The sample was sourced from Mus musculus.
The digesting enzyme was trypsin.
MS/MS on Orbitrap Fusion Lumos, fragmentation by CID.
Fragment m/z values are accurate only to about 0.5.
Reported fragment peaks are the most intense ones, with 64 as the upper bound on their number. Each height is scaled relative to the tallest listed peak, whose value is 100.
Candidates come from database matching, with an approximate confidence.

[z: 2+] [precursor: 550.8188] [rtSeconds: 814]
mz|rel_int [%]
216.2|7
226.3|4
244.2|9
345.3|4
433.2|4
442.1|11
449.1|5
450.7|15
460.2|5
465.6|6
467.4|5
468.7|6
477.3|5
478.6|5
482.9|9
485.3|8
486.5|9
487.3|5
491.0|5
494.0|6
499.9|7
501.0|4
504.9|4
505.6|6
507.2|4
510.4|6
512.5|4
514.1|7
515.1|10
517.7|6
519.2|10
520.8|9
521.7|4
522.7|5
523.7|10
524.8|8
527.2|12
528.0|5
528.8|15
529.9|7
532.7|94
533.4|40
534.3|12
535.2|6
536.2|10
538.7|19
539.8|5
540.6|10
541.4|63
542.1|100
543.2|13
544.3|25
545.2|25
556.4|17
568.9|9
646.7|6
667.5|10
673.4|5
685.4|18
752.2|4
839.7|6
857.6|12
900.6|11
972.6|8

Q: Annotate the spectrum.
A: 244.2 = y2, 556.4 = y5, 685.4 = y6, 900.6 = y8, 450.7 = y8^2, 545.2 = b5, 857.6 = b8, 226.3 = y2-18, 667.5 = y6-18, 527.2 = b5-18, 542.1 = precursor-18^2

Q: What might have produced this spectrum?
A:
1. SLSKEPSKPK (99%)

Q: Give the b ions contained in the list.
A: b5 and b8.

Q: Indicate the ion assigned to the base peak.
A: m/z 542.1 represents precursor-18^2, namely the whole peptide after loss of water.